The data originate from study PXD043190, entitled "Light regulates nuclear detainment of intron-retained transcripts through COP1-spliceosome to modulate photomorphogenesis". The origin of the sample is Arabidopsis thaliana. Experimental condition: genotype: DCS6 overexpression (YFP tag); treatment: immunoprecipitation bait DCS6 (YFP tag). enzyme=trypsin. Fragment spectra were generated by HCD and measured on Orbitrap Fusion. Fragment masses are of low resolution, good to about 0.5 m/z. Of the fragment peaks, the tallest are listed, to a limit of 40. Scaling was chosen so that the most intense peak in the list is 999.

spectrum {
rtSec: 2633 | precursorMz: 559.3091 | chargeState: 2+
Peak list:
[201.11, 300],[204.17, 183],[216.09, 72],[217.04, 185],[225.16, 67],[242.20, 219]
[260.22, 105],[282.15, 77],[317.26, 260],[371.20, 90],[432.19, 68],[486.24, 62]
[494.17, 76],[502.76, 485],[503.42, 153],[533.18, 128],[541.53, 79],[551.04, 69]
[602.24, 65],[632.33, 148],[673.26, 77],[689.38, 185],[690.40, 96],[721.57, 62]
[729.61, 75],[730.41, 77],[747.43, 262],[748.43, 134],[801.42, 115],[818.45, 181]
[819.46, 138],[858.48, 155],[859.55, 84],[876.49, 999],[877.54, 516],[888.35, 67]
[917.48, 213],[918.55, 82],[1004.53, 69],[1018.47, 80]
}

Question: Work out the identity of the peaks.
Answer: 204.17 y2, 225.16 b2-NH3, 242.20 b2, 317.26 y3, 371.20 b3, 432.19 y4, 486.24 b4, 502.76 y9 2+, 533.18 y5, 632.33 y6, 730.41 y7-NH3, 747.43 y7, 748.43 y7 isotope, 801.42 b7, 858.48 y8-H2O, 859.55 y8-H2O isotope, 876.49 y8, 877.54 y8 isotope, 1004.53 y9

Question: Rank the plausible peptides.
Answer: LKEDVTDLGK
Reliability: confident